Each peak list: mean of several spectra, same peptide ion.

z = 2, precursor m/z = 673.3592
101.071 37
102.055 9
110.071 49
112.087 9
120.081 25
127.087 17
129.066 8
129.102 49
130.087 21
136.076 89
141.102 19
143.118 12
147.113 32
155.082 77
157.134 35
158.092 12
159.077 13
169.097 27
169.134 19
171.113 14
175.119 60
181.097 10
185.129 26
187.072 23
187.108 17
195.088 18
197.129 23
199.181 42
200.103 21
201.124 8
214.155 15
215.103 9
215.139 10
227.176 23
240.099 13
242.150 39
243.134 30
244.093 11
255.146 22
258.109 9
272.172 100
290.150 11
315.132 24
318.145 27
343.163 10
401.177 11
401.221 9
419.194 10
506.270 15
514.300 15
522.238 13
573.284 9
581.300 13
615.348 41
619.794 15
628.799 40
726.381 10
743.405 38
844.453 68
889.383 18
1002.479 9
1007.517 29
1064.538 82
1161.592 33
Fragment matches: immonium Q 101.071, immonium E 102.055, immonium R-NH3 112.087, int. PG-CO 127.087, immonium Y 136.076, int. AP-CO 141.102, int. PG 155.082, a2 157.134, y1-NH3 158.092, int. AP 169.097, y1 175.119, b2 185.129, int. TL-H2O 197.129, int. TL 215.139, int. LE 243.134, y2-NH3 255.146, y2 272.172, int. PGY 318.145, int. PGYT 419.194, y4 514.300, y10 2+ 581.300, y5 615.348, y6-NH3 726.381, y6 743.405, y7 844.453, y8 1007.517, y9 1064.538, y10 1161.592
Possible peptides:
* LAPGYTQTLEPR 99%
Theoretical neutral mass: 1344.7038 Da; Explained intensity: 59%; Backbone bonds with an ion: 9 of 11; Protein match: LPS-assembly protein LptD (lptD, P31554); Taxon: Escherichia coli

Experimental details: Species: Escherichia coli. The experiment used HCD for fragmentation.